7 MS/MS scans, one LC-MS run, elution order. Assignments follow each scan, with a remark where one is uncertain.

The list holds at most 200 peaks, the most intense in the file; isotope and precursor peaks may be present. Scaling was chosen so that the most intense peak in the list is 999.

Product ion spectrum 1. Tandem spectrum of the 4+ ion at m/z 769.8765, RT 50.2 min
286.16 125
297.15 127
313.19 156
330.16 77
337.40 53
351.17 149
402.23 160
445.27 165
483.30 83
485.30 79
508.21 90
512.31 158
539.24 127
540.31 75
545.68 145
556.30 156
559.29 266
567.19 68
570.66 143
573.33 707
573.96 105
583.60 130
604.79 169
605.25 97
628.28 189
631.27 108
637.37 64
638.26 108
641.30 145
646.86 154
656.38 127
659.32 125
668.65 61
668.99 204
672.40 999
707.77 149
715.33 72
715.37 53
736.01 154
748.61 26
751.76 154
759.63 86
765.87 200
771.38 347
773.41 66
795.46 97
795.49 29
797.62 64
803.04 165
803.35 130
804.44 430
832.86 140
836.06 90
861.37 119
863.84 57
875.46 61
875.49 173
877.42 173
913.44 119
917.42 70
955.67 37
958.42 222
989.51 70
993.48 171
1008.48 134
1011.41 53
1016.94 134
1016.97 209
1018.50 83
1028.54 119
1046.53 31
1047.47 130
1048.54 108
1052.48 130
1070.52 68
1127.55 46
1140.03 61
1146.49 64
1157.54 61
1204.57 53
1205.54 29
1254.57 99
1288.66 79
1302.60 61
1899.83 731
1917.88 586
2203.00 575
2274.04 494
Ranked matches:
1. VANVVGHTM(ox)QYHPHGDASIGDAMVQIGQK - 0.90
Fragment annotation:
ion	m/z
int NVV	313.19
y7(2+)	402.23
y4	445.27
b5	483.30
b6	540.31
y5-17	556.30
y5	573.33
y6	672.40
y9	989.51
y10-18	1028.54
y10	1046.53
b18-18	1899.83
b18	1917.88
b21	2203.00
b22	2274.04

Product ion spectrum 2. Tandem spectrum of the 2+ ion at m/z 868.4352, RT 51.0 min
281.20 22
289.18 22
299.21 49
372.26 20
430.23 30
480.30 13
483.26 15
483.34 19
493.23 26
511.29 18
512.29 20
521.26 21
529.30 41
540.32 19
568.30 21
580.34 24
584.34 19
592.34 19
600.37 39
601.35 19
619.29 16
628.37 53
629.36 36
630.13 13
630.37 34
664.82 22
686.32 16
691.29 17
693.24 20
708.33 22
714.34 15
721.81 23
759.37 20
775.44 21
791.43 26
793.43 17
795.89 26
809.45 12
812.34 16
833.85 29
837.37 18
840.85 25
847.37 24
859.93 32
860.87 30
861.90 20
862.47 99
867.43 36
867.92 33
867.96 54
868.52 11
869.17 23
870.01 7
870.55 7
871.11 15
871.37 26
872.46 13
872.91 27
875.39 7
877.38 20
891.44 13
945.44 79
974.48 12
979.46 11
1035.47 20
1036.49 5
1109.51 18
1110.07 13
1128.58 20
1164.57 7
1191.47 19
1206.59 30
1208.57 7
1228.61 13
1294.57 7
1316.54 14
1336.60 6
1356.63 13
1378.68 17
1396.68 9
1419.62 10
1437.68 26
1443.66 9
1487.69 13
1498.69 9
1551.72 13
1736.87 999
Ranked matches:
1. GKITEVYADSYFNTK - 0.90
Fragment annotation:
ion	m/z
b3-18	281.20
b3	299.21
b5-18	511.29
b5	529.30
a6	600.37
b6	628.37
b6 13C	629.36
y6	759.37
b7	791.43
precursor-17(2+)	859.93
b8	862.47
y8	945.44
y11	1336.60
b12-18	1356.63
y12-18	1419.62
y12	1437.68

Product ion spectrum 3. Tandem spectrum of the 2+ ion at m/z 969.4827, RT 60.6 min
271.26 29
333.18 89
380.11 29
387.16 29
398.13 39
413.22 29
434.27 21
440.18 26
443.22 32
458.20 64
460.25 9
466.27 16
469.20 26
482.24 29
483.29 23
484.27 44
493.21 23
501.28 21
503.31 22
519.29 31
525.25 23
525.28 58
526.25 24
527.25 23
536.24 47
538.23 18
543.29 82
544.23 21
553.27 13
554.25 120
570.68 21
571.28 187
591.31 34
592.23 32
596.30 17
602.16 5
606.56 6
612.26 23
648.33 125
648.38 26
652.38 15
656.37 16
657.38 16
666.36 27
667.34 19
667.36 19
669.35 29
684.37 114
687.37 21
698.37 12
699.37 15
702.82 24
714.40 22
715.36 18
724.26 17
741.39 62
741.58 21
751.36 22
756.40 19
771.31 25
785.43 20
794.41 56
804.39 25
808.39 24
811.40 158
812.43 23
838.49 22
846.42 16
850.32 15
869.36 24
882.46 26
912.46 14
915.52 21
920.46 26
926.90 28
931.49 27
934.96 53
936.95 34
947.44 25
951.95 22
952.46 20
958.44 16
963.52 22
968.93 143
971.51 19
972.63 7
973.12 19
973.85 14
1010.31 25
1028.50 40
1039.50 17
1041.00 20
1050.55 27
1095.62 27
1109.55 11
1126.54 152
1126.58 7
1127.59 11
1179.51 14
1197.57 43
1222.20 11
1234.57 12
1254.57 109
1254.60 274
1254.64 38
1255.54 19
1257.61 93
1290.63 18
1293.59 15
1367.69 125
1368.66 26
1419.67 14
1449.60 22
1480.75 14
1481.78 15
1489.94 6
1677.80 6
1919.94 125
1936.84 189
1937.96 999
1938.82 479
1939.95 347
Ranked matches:
1. ASNGQIIGASEVYESVSAR - 0.99
Fragment annotation:
ion	m/z
y3	333.18
int SNGQ	387.16
b5-18	440.18
b5	458.20
y5-18	501.28
y5	519.29
a6	543.29
b6-18	553.27
b6-17	554.25
b6	571.28
y6	648.33
a7	656.37
b7-18	666.36
b7-17	667.34
b7	684.37
b8	741.39
b9-18	794.41
y7	811.40
b9	812.43
b11	1028.50
y9	1039.50
b12-18	1109.55
y10	1126.54
y11	1197.57
y12	1254.60
b13	1290.63
y13	1367.69
b14	1419.67
y14	1480.75
precursor	1937.96

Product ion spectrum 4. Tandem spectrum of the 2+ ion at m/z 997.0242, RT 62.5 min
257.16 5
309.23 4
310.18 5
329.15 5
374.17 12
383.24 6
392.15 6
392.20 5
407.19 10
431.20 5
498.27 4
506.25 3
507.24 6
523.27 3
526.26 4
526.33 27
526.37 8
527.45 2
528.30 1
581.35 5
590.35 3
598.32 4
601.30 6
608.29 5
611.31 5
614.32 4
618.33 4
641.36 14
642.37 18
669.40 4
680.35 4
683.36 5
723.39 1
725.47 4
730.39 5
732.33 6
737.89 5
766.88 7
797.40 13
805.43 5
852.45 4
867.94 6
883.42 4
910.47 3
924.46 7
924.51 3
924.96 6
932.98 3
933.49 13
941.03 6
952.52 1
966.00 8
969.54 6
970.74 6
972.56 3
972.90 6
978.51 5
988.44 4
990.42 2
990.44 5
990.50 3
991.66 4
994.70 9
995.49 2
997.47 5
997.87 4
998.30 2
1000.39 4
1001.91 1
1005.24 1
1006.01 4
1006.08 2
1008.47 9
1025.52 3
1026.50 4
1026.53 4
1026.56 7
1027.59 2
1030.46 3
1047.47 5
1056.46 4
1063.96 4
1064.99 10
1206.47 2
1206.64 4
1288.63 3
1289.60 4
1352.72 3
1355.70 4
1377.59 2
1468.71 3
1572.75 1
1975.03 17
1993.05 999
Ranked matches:
1. KQAVVDQTVGGINYLMEK - 0.60
Fragment annotation:
ion	m/z
b2	257.16
y3	407.19
b5	526.33
b6	641.36
y5	683.36
y6	797.40
b8-18	852.45
y7	910.47
y17-17(2+)	924.46
y17-17(2+) 13C	924.96
y17(2+)	932.98
b9-17	952.52
b9	969.54
b10	1026.56
y11-18	1206.64
precursor	1993.05

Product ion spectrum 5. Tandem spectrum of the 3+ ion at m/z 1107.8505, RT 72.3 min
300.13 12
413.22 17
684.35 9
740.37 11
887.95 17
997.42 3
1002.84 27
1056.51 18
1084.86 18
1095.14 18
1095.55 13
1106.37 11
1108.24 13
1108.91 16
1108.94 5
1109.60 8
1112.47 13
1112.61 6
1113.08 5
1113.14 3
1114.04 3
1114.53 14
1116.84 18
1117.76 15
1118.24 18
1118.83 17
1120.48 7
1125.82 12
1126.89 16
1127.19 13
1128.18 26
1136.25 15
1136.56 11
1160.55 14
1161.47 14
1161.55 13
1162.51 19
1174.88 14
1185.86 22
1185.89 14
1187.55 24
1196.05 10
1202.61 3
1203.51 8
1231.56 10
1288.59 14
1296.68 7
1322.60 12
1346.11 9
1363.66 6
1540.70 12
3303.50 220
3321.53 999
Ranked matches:
1. QNGLGEFNAGFGDQLYMVEERPADNHLDGK - 0.60
Fragment annotation:
ion	m/z
b3	300.13
b4	413.22
y13(2+)	740.37
y18-18(2+)	1056.51
y21-17(2+)	1187.55
y21(2+)	1196.05
y22(2+)	1231.56
y23(2+)	1288.59
precursor	3321.53

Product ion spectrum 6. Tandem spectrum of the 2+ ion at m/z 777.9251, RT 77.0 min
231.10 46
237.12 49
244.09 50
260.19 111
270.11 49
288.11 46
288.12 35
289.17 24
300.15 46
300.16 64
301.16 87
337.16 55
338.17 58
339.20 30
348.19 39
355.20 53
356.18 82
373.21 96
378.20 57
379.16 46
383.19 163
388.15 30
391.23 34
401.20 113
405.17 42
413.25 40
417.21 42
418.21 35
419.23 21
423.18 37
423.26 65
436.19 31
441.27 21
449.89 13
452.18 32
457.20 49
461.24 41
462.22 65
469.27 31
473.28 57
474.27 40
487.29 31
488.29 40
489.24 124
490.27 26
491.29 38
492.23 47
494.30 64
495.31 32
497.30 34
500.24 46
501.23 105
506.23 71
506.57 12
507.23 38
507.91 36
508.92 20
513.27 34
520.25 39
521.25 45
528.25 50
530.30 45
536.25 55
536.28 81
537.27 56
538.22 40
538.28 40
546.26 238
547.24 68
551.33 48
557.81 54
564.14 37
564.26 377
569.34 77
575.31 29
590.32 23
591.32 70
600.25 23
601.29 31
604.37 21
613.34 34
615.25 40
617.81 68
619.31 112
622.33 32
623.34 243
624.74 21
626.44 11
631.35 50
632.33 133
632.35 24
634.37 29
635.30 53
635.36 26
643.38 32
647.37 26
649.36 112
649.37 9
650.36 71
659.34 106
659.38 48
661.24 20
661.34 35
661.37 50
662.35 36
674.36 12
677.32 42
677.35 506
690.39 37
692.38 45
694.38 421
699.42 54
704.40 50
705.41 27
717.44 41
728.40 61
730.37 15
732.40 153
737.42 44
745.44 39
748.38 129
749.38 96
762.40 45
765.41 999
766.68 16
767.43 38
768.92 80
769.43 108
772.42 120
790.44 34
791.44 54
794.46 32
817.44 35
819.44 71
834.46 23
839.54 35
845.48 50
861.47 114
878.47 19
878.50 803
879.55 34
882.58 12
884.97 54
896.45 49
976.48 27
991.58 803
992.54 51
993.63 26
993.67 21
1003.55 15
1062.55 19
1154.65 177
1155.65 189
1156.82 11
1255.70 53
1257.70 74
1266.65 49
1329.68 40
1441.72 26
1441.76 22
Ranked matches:
1. LGETYLIAAEAYLK - 0.99
Fragment annotation:
ion	m/z
int ET	231.10
y2	260.19
int GET-18	270.11
int GET	288.12
b3	300.16
int AYL	348.19
a4	373.21
int TYL	378.20
b4-18	383.19
b4	401.20
y3	423.26
y9-18(2+)	487.29
int TYLI	491.29
y4	494.30
b5-18	546.26
b5	564.26
y5	623.34
a6	649.36
a6 13C	650.36
b6-18	659.34
b6	677.35
y6	694.38
y7-17	748.38
y7-17 13C	749.38
y7	765.41
precursor-18(2+)	768.92
precursor-18(2+) 13C	769.43
b7-18	772.42
b7	790.44
b8	861.47
y8	878.50
y9	991.58
y10	1154.65
y10 13C	1155.65
y11	1255.70
y13	1441.76

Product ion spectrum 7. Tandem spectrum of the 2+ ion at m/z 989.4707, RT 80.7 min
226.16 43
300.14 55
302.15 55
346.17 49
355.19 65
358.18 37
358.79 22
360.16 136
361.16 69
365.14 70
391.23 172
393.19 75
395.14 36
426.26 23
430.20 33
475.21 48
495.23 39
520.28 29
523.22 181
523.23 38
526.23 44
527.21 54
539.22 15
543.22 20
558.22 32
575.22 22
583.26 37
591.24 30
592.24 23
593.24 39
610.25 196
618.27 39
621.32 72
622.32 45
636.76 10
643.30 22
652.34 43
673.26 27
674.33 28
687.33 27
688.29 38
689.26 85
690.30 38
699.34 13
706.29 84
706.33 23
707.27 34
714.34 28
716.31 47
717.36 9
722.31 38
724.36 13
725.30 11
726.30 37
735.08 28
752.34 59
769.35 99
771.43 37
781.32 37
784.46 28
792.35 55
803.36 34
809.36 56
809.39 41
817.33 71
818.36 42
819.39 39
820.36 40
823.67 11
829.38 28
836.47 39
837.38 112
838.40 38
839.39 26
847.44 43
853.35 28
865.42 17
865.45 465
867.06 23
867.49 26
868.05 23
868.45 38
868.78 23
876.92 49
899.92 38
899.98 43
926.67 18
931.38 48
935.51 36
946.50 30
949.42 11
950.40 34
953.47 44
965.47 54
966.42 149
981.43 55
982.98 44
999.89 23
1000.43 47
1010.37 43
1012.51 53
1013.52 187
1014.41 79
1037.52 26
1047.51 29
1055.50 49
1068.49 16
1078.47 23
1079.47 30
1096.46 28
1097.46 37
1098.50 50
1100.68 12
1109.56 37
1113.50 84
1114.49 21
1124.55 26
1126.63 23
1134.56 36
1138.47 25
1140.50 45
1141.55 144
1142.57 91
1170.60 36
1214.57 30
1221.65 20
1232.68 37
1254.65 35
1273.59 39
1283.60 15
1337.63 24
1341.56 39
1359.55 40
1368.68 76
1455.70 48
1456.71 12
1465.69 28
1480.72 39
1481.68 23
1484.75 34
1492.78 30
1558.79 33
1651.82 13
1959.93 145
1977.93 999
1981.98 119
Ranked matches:
1. MLDYSNLEFPFTEFPK - 0.99
Fragment annotation:
ion	m/z
int PFT	346.17
b3	360.16
y3	391.23
a4	495.23
y4	520.28
b4	523.22
b5	610.25
y5	621.32
b6-18	706.29
b6-17	707.27
b7-17	820.36
b7	837.38
y7-18	847.44
y7	865.45
b8	966.42
y8	1012.51
b9-17	1096.46
b9-17 13C	1097.46
b9	1113.50
y9	1141.55
y10	1254.65
y11	1368.68
y12	1455.70
y12 13C	1456.71
precursor	1977.93

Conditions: Sample: Flavobacterium johnsoniae. Recorded for this sample: medium: CYE medium. The proteins were cleaved with trypsin. Which instrument? timsTOF Pro.